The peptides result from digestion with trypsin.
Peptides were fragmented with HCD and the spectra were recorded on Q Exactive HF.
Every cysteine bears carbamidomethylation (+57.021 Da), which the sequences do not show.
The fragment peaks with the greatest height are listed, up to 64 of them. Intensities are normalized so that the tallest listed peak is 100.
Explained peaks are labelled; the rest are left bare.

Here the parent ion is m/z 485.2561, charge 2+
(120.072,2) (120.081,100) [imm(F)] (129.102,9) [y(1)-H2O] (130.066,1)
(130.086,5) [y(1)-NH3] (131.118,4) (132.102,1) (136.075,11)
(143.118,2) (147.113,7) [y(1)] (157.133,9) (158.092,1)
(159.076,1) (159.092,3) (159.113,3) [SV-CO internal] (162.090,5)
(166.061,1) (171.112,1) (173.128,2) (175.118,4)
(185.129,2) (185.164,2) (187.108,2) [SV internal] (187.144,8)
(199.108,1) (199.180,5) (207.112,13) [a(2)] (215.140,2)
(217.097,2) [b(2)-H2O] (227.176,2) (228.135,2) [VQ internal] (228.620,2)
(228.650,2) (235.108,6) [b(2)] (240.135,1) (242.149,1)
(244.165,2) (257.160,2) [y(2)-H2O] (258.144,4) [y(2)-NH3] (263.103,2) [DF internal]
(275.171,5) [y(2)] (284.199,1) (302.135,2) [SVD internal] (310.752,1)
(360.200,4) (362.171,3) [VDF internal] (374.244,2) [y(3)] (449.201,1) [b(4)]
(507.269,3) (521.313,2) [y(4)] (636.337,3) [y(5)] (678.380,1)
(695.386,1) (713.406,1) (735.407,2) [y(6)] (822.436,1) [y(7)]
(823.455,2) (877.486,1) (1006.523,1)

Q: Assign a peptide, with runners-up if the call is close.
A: FSVDFVQK
Chance of being right: 0.99
Also possible: none in contention

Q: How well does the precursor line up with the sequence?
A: Theoretical m/z = 485.2556, thus error = +0.9 ppm.

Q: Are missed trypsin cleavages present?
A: None were missed.

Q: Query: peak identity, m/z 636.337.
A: The m/z 636.337 peak is y(5), meaning the last 5 residues (DFVQK), charge 1+.